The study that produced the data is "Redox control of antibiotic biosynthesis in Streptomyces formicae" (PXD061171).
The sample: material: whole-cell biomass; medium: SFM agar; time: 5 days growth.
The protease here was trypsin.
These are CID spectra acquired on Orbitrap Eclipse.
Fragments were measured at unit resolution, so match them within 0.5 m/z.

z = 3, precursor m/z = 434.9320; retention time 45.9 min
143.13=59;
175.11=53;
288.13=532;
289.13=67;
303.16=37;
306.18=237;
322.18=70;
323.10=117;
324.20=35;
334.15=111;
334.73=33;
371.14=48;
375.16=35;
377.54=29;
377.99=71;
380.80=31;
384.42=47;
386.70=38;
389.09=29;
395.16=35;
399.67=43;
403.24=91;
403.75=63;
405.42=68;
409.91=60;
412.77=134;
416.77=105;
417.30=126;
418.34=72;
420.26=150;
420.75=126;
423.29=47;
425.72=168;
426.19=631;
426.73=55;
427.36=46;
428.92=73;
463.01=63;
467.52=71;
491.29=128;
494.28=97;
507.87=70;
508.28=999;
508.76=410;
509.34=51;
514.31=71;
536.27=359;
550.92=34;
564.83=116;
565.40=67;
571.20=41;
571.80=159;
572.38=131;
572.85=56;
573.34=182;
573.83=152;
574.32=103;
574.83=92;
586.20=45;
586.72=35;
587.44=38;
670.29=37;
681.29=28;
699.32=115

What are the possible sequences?
(tmtpro)-RVQTPELR
Chance of being right: 85%

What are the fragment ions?
175.11 is y1, 288.13 is y2, 417.30 is y3, 514.31 is y4, 508.28 is b6 2+, 564.83 is b7 2+, 412.77 is y7-H2O 2+

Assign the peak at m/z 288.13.
You are looking at y2 at m/z 288.13, which corresponds to the last 2 residues (LR), charge 1+.